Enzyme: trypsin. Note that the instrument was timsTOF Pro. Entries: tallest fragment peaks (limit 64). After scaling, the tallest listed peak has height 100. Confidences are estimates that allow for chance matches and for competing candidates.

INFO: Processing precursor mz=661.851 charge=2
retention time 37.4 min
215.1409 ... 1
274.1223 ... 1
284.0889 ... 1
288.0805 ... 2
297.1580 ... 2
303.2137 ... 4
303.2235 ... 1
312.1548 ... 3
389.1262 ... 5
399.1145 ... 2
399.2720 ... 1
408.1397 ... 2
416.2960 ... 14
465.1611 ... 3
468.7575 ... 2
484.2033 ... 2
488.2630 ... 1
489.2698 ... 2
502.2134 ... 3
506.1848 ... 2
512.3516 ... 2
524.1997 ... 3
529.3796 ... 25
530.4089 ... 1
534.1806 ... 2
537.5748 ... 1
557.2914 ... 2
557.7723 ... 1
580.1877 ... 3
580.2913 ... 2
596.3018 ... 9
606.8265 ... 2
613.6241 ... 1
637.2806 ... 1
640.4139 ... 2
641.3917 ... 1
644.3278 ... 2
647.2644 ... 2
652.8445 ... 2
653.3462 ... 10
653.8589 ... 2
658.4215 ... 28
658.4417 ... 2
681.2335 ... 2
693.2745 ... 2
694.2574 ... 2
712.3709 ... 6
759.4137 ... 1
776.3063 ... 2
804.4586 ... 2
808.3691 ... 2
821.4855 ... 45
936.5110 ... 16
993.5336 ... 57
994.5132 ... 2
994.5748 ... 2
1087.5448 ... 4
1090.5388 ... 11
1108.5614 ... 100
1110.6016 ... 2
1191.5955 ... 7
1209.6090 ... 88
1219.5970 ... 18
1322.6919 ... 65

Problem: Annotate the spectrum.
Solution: y2 +KR = 303.2137, y3 +L = 416.2960, y4 +L = 529.3796, y5 +E = 658.4215, y6 +Y = 821.4855, y7 +D = 936.5110, y7^2 = 468.7575, y8 +G = 993.5336, y9 +D = 1108.5614, y10 +T = 1209.6090, b2 +LT = 215.1409, b5 +DGD = 502.2134, y3-NH3 = 399.2720, y4-NH3 = 512.3516, y5-H2O = 640.4139, y5-NH3 = 641.3917, y6-NH3 = 804.4586, y8-H2O^2 = 488.2630, y9-H2O = 1090.5388, y10-H2O = 1191.5955, y10-H2O^2 = 596.3018, b3-H2O = 312.1548, b5-H2O = 484.2033, b6-H2O = 647.2644, b7-H2O = 776.3063, precursor-H2O^2 = 652.8445, precursor = 1322.6919, int. DGD = 288.0805, int. TDGD = 389.1262, int. DYE = 408.1397, int. GDYE = 465.1611

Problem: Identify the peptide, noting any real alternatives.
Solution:
- LTDGDYELLKR: confident